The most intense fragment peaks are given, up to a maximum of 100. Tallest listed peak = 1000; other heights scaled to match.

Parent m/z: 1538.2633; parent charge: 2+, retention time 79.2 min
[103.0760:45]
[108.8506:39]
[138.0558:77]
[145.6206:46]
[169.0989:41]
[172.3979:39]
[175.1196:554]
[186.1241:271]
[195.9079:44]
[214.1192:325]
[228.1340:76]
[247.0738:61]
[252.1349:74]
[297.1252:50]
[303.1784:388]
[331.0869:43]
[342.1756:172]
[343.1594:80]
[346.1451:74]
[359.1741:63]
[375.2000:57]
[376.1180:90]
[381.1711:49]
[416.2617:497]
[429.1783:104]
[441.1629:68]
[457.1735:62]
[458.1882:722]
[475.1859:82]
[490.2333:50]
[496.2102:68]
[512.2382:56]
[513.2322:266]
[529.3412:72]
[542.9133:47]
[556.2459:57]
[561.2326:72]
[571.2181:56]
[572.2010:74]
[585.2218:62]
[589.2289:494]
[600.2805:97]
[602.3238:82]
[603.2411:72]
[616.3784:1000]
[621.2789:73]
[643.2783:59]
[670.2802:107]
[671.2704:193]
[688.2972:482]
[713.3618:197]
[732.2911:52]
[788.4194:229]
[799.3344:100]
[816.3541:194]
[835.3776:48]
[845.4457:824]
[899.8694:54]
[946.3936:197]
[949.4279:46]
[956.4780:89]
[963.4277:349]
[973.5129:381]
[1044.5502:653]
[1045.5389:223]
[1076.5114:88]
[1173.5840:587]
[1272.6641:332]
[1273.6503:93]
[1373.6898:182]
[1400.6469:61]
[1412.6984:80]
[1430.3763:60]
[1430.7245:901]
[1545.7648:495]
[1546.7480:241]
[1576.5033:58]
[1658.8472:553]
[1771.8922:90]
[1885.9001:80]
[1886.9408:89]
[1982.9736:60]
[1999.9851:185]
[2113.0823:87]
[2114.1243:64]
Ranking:
1) NVEDMVQFINNILDGTVEAQGGDSILQR	0.99
Molecular formula: C130H211N37O47S | Calculated monoisotopic mass: 3074.4979 Da | Precursor mass error: +4.6 ppm | Intensity explained: 82% | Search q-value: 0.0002 | Source protein: Protein disulfide-isomerase TMX3 (TMX3, Q96JJ7) | Species: Homo sapiens | Observed mass: 3074.512 Da | Residues whose order the peaks leave open: N1-V2, G22-D23
Fragment assignments: y(1)+ 175.1196; a(2)+ 186.1241; b(2)+ 214.1192; internal VQ 228.1340; internal DM 247.0738; y(2)+ 303.1784; internal INN 342.1756; b(3)+ 343.1594; internal DMV 346.1451; internal MVQ 359.1741; internal VQF 375.2000; internal EDM 376.1180; y(3)+ 416.2617; b(4)-NH3+ 441.1629; b(4)+ 458.1882; internal VEDM 475.1859; y(4)+ 529.3412; a(5)+ 561.2326; b(5)-H2O+ 571.2181; b(5)-NH3+ 572.2010; b(5)+ 589.2289; y(5)+ 616.3784; b(6)-H2O+ 670.2802; b(6)-NH3+ 671.2704; b(6)+ 688.2972; y(7)+ 788.4194; b(7)-NH3+ 799.3344; b(7)+ 816.3541; y(8)+ 845.4457; b(8)-NH3+ 946.3936; y(9)-NH3+ 956.4780; b(8)+ 963.4277; y(9)+ 973.5129; y(10)+ 1044.5502; b(9)+ 1076.5114; y(11)+ 1173.5840; y(12)+ 1272.6641; y(13)+ 1373.6898; b(12)-NH3+ 1400.6469; y(14)-H2O+ 1412.6984; y(14)+ 1430.7245; y(15)+ 1545.7648; y(16)+ 1658.8472; y(17)+ 1771.8922; b(17)-NH3+ 1885.9001; y(19)-NH3+ 1982.9736; y(19)+ 1999.9851; y(20)+ 2113.0823

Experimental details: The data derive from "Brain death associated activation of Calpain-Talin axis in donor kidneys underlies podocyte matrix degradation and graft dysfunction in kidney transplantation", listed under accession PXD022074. Taxonomy: Homo sapiens. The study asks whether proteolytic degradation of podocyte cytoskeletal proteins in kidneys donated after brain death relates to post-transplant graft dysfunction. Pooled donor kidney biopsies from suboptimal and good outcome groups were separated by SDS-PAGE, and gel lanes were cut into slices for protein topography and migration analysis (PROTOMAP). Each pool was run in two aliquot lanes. Recorded for this sample: run type: fraction series; material: kidney cortex biopsy, pooled; fraction: gel slice 13. Proteolysis was carried out with trypsin. Which instrument? Q Exactive HF.